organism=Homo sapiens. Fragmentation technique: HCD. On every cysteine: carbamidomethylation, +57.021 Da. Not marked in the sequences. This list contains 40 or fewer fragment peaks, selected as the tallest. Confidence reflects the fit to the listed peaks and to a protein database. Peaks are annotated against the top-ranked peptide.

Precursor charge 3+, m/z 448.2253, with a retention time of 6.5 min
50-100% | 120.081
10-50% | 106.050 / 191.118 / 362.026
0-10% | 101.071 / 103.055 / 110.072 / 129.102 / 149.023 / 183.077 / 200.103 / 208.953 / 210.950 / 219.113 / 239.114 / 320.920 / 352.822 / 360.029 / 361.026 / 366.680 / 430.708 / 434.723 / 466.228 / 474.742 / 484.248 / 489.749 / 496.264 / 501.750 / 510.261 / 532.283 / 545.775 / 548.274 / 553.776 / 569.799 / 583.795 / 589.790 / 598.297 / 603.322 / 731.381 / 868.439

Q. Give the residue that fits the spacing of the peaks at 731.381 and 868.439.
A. That is a gap of 137.058, so it matches histidine (H) (residue mass 137.059).

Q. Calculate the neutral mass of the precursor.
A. 1341.654 Da, where the mass equals 3 times (m/z − 1.00728).

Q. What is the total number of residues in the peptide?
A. The peptide is 12 residues long.

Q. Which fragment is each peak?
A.
| m/z | ion |
|---|---|
| 101.071 | Q immonium |
| 106.050 | y1 |
| 110.072 | H immonium |
| 120.081 | F immonium |
| 191.118 | a2 |
| 200.103 | AQ internal |
| 219.113 | b2 |
| 434.723 | y8++ |
| 484.248 | b8++ |
| 489.749 | y9-H2O++ |
| 532.283 | y5 |
| 548.274 | b9++ |
| 553.776 | y10-H2O++ |
| 583.795 | b10++ |
| 589.790 | y11-NH3++ |
| 598.297 | y11++ |
| 603.322 | y6 |
| 731.381 | y7 |
| 868.439 | y8 |

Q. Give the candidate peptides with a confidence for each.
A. FAQQHQARQAAS, 0.99

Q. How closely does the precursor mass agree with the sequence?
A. The m/z calculates to 448.2252, so the error is +0.2 ppm.

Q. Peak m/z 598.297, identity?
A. m/z 598.297 is y11++: the last 11 residues (AQQHQARQAAS), charge 2+.